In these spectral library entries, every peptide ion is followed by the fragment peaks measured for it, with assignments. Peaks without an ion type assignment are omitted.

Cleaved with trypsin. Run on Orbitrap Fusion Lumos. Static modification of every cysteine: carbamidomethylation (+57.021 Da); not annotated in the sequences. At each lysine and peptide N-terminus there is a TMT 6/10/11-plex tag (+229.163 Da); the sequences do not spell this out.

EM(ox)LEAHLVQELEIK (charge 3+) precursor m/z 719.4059
MZ 110.071 intensity 49 assignment immonium H
MZ 228.134 intensity 7 assignment internal VQ
MZ 230.170 intensity 31 assignment intact tag
MZ 258.109 intensity 6 assignment internal QE
MZ 359.212 intensity 8 assignment b1
MZ 376.275 intensity 45 assignment y1
MZ 489.360 intensity 31 assignment y2
MZ 506.248 intensity 8 assignment b2
MZ 535.281 intensity 20 assignment b7^2+
MZ 584.814 intensity 8 assignment b8^2+
MZ 618.402 intensity 29 assignment y3
MZ 648.845 intensity 7 assignment b9^2+
MZ 684.376 intensity 25 assignment b4-CH4SO
MZ 713.361 intensity 6 assignment b10^2+
MZ 731.486 intensity 25 assignment y4
MZ 748.373 intensity 27 assignment b4
MZ 755.414 intensity 33 assignment b5-CH4SO
MZ 819.413 intensity 75 assignment b5
MZ 860.528 intensity 17 assignment y5
MZ 892.471 intensity 39 assignment b6-CH4SO
MZ 928.476 intensity 32 assignment a6
MZ 956.471 intensity 100 assignment b6
MZ 971.563 intensity 18 assignment y6-NH3
MZ 988.586 intensity 29 assignment y6
MZ 1087.656 intensity 20 assignment y7
Match probability: 0.99

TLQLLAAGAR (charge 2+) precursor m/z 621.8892
MZ 158.092 intensity 20 assignment y1-NH3
MZ 175.118 intensity 64 assignment y1
MZ 229.129 intensity 9 assignment y2-NH3
MZ 230.169 intensity 83 assignment intact tag
MZ 242.149 intensity 11 assignment internal LQ
MZ 286.150 intensity 18 assignment y3-NH3
MZ 303.176 intensity 7 assignment y3
MZ 303.223 intensity 18 assignment a1
MZ 331.217 intensity 40 assignment b1
MZ 355.233 intensity 14 assignment internal LQL
MZ 357.187 intensity 20 assignment y4-NH3
MZ 374.215 intensity 7 assignment y4
MZ 416.306 intensity 10 assignment a2
MZ 444.301 intensity 24 assignment b2
MZ 445.251 intensity 14 assignment y5
MZ 544.365 intensity 15 assignment a3
MZ 558.334 intensity 13 assignment y6
MZ 572.359 intensity 92 assignment b3
MZ 657.449 intensity 10 assignment a4
MZ 671.419 intensity 22 assignment y7
MZ 685.443 intensity 100 assignment b4
MZ 798.527 intensity 52 assignment b5
MZ 799.478 intensity 28 assignment y8
MZ 869.565 intensity 37 assignment b6
MZ 912.561 intensity 37 assignment y9
MZ 940.602 intensity 16 assignment b7
MZ 997.622 intensity 19 assignment b8
Match probability: 0.99